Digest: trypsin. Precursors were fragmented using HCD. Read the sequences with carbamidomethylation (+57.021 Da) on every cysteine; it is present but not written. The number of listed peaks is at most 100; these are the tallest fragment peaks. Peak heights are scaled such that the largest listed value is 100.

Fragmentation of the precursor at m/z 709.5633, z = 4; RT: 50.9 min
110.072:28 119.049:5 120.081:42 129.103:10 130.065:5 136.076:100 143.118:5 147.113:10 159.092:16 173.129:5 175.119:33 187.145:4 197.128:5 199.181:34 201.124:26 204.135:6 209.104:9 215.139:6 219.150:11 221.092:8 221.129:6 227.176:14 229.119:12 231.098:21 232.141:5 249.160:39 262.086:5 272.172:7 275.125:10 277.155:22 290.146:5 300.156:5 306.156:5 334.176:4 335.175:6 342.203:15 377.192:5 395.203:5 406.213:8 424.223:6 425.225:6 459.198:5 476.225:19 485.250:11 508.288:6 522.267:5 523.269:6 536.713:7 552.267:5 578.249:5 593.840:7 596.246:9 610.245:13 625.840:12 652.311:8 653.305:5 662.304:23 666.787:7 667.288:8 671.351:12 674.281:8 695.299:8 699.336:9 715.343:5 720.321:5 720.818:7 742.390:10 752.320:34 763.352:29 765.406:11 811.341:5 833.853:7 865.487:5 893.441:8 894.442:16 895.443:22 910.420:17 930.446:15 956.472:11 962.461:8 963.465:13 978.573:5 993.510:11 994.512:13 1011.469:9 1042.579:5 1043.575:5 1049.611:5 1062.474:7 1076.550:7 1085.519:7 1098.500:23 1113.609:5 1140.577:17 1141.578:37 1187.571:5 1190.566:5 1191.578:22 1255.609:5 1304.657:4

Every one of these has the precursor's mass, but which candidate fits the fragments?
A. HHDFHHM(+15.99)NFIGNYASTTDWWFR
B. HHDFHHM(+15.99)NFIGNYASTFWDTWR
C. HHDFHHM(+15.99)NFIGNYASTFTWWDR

C (HHDFHHM(+15.99)NFIGNYASTFTWWDR).

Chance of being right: 0.99
Annotation:
- 110.072: immonium H
- 120.081: immonium F
- 136.076: immonium Y
- 159.092: immonium W
- 175.119: y1
- 275.125: b2
- 290.146: y2
- 459.198: y3-NH3
- 476.225: y3
- 536.713: b8²⁺
- 610.245: b9²⁺
- 662.304: y4
- 666.787: b10²⁺
- 667.288: b10²⁺ M+1
- 674.281: b5
- 695.299: b11²⁺
- 752.320: b12²⁺
- 763.352: y5
- 811.341: b6
- 833.853: b13²⁺
- 910.420: y6
- 1011.469: y7
- 1098.500: y8